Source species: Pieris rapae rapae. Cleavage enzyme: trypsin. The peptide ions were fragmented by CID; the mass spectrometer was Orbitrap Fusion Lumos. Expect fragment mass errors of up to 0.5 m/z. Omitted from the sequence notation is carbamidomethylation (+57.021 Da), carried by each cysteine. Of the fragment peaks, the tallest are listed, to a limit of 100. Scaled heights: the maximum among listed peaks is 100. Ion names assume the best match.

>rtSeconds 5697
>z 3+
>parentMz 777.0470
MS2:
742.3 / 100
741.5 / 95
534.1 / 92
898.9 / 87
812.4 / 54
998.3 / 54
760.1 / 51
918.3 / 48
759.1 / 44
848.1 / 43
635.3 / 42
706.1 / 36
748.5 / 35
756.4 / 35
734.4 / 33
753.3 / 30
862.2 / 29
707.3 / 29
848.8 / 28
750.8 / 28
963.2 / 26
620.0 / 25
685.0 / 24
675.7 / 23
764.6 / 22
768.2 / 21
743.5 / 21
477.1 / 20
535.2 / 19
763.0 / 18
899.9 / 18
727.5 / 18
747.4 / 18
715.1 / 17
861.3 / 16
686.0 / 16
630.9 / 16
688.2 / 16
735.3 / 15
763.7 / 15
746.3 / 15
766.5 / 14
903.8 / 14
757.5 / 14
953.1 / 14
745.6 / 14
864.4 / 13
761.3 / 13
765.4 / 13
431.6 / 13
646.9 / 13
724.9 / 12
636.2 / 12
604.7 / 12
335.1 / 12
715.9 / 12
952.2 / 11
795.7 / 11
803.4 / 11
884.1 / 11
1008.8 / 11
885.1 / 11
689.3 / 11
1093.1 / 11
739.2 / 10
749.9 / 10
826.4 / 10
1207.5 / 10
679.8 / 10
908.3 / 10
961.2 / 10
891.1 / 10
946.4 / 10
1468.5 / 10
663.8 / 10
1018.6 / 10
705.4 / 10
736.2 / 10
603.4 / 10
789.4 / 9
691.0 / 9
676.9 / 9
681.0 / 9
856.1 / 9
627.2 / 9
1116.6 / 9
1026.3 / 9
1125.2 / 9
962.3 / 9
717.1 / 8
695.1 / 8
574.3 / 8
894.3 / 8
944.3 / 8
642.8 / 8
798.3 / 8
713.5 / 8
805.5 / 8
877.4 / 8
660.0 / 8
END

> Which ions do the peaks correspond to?
y5+ (534.1); b16++ (898.9); b14++ (812.4); b19++ (998.3); b15++ (848.1); y6+ (635.3); y7+ (706.1); b12++ (734.4); y9+ (862.2); b11++ (685.0); y4+ (477.1); y5+ isotope (535.2); b13++ (763.0); y7-H2O+ (688.2); y6+ isotope (636.2); y2+ (335.1); b6+ (826.4); y10+ (961.2); b8+ (1026.3); b5-H2O+ (695.1)

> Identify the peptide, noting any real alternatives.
{"YIECFIAEQTLVGVATGAACR": "99%"}